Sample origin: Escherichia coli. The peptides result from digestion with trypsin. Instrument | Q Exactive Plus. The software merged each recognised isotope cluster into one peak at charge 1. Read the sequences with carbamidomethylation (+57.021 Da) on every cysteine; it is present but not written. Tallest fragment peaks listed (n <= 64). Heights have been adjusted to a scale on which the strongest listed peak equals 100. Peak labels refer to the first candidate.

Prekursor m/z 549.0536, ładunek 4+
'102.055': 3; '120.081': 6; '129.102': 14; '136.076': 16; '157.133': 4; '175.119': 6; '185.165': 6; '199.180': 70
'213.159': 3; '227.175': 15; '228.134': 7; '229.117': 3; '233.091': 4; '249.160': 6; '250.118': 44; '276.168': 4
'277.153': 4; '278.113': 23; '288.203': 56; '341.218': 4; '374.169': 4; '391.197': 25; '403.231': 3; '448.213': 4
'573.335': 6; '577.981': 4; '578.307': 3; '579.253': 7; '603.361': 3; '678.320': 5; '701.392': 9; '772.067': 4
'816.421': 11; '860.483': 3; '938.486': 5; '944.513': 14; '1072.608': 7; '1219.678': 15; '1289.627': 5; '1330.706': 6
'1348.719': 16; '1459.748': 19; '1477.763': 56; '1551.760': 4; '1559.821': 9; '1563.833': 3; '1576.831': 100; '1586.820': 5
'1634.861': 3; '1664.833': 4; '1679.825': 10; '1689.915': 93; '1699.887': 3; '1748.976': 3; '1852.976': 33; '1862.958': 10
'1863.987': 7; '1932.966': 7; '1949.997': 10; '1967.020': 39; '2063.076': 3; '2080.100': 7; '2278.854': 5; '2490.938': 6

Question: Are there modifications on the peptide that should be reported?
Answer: No.

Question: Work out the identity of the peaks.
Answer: 1576.831 y_13 | 1689.915 y_14 | 199.180 a_2 | 1477.763 y_12 | 288.203 y_2 | 250.118 internal-NY-CO | 1967.020 y_16 | 1852.976 y_15 | 391.197 internal-INY | 278.113 internal-NY | 1459.748 y_12-H2O | 136.076 imm. Y | 1348.719 y_11 | 227.175 b_2 | 1219.678 y_10 | 944.513 y_8 | 816.421 y_7 | 1949.997 y_16-NH3 | 701.392 y_6 | 228.134 internal-IN | 1072.608 y_9 | 2080.100 y_17 | 185.165 internal-LV-CO | 1330.706 y_11-H2O | 249.160 internal-YL-CO | 573.335 y_5 | 120.081 imm. F | 175.119 y_1 | 277.153 internal-YL | 276.168 internal-FK | 341.218 b_3 | 229.117 internal-VE | 213.159 internal-LV | 403.231 y_3 | 2063.076 y_17-NH3 | 102.055 imm. E

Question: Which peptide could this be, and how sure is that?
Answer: LINYLVEEFKKDQGIDLR (confidence 99%)

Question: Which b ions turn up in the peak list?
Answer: b2 and b3.